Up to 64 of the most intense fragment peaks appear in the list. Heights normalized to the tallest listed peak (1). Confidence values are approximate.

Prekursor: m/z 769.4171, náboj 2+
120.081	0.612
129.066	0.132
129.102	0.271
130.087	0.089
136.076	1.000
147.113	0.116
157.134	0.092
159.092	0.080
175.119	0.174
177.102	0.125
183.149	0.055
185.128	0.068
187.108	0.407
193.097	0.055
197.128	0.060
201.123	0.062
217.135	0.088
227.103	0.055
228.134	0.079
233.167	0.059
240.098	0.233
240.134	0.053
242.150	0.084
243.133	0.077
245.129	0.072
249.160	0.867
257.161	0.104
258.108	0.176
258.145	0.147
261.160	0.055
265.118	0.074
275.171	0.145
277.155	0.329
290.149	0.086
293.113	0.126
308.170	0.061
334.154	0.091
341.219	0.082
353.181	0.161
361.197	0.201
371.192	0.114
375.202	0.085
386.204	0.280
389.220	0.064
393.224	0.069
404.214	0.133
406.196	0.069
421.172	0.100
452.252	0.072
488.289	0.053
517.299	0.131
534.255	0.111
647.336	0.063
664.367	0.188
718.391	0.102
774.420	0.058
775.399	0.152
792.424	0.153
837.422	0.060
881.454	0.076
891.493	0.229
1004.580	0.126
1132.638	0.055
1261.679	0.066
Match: LYEQLVQFIEQK
Match confidence: 0.99
Mods: none; Formula: C72H112N16O21; Matched intensity: 75%; Order taken from the database: L1-Y2
Fragment assignments:
120.081	0.612 [F immonium]
129.066	0.132 [?]
129.102	0.271 [y1-H2O]
130.087	0.089 [y1-NH3]
136.076	1.000 [Y immonium]
147.113	0.116 [y1]
157.134	0.092 [?]
159.092	0.080 [?]
175.119	0.174 [?]
177.102	0.125 [?]
183.149	0.055 [?]
185.128	0.068 [?]
187.108	0.407 [?]
193.097	0.055 [?]
197.128	0.060 [?]
201.123	0.062 [?]
217.135	0.088 [?]
227.103	0.055 [?]
228.134	0.079 [int VQ]
233.167	0.059 [int FI-CO]
240.098	0.233 [int EQ-H2O]
240.134	0.053 [?]
242.150	0.084 [int QL]
243.133	0.077 [int IE]
245.129	0.072 [?]
249.160	0.867 [a2]
257.161	0.104 [y2-H2O]
258.108	0.176 [int EQ]
258.145	0.147 [y2-NH3]
261.160	0.055 [int FI]
265.118	0.074 [int YE-CO]
275.171	0.145 [y2]
277.155	0.329 [b2]
290.149	0.086 [?]
293.113	0.126 [int YE]
308.170	0.061 [?]
334.154	0.091 [?]
341.219	0.082 [int QLV]
353.181	0.161 [int EQL-H2O]
361.197	0.201 [?]
371.192	0.114 [int EQL]
375.202	0.085 [int VQF]
386.204	0.280 [y3-H2O]
389.220	0.064 [int QFI]
393.224	0.069 [?]
404.214	0.133 [y3]
406.196	0.069 [b3]
421.172	0.100 [int YEQ]
452.252	0.072 [?]
488.289	0.053 [int LVQF]
517.299	0.131 [y4]
534.255	0.111 [b4]
647.336	0.063 [b5]
664.367	0.188 [y5]
718.391	0.102 [?]
774.420	0.058 [y6-H2O]
775.399	0.152 [y6-NH3]
792.424	0.153 [y6]
837.422	0.060 [?]
881.454	0.076 [?]
891.493	0.229 [y7]
1004.580	0.126 [y8]
1132.638	0.055 [y9]
1261.679	0.066 [y10]

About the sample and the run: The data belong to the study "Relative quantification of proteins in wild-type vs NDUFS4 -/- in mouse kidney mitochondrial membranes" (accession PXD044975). The sample derives from Mus musculus. Experimental condition: material: kidney mitochondrial membranes; genotype: wild type; health: healthy; time: age 4-5 weeks. Protease for the digest: trypsin. These are HCD spectra acquired on Q Exactive HF.